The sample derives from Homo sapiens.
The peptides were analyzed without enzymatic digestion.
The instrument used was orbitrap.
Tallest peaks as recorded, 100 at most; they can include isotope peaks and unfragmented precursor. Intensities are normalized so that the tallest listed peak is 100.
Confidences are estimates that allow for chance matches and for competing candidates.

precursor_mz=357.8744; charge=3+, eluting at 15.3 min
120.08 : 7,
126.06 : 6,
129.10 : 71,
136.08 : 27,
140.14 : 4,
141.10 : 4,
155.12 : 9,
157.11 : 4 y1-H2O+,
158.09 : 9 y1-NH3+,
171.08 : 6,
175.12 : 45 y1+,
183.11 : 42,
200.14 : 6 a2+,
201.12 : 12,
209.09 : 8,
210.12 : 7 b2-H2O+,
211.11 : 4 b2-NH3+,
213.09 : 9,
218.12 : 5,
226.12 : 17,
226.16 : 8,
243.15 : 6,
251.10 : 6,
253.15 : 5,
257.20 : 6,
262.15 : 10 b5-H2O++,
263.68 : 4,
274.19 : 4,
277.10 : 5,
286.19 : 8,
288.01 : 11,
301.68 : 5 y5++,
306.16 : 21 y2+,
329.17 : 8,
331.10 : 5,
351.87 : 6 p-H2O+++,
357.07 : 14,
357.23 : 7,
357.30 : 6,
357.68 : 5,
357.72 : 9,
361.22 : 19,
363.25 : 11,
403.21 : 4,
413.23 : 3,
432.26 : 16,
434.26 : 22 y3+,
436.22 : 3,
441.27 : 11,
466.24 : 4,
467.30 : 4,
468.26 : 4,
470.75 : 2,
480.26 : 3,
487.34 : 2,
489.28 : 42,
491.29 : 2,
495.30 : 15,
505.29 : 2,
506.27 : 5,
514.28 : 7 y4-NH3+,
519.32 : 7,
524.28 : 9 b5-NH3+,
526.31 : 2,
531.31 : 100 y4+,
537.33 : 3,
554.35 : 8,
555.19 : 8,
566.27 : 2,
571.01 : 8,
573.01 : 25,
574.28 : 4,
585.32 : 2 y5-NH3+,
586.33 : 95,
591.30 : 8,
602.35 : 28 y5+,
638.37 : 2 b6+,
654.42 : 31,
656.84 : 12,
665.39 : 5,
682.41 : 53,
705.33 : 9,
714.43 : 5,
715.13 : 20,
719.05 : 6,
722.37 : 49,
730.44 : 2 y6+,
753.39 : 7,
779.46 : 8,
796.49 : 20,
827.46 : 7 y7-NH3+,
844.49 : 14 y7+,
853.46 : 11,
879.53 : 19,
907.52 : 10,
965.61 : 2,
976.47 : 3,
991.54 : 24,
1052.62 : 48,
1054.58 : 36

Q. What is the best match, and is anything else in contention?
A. QVNKAPKMR
Confidence in the match: 0.99

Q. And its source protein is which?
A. Large ribosomal subunit protein uL22 (RPL17, P18621), residues 118 to 126.

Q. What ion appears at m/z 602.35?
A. m/z 602.35 is identified as y5+, representing the last 5 residues (APKMR), charge 1+.

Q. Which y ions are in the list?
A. y1, y2, y3, y4, y5, y6 and y7.

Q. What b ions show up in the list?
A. b6.